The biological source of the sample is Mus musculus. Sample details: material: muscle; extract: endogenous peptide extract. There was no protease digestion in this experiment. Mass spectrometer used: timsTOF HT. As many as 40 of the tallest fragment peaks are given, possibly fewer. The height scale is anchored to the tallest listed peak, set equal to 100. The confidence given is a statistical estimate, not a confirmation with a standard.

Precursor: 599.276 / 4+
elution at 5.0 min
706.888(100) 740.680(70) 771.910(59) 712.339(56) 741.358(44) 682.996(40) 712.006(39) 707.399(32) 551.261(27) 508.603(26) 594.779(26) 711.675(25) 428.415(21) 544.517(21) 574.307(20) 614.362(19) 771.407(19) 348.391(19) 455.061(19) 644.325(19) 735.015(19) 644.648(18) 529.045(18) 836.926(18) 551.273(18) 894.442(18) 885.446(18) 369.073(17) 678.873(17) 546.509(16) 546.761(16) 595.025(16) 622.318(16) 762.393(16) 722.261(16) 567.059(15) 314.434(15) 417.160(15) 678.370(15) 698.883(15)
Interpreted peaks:
678.37	y11++
706.89	y12++ +G
771.41	y13++ +E
836.93	y14++ +M
644.33	y17+++ +GSN
711.68	y19+++ +SD
722.26	b8
740.68	b21+++
762.39	y13-H2O++
885.45	y15-NH3++
594.78	parent-H2O++++
595.03	parent-NH3++++
678.87	y11++ isotope
712.01	y19+++ isotope
712.34	y19+++ 2nd isotope
Shortlist:
#1 SSSSDGSNMEGESSYSKRKKSR (highly likely)
PTMs: none; Chemical formula: C93H156N32O40S; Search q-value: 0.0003; Protein match: Seminal vesicle secretory protein 4 (Svs4, P18419); Observed mass: 2393.075 Da; Order not fixed by the main ion series: S4-D5, G6-N8, E12-S21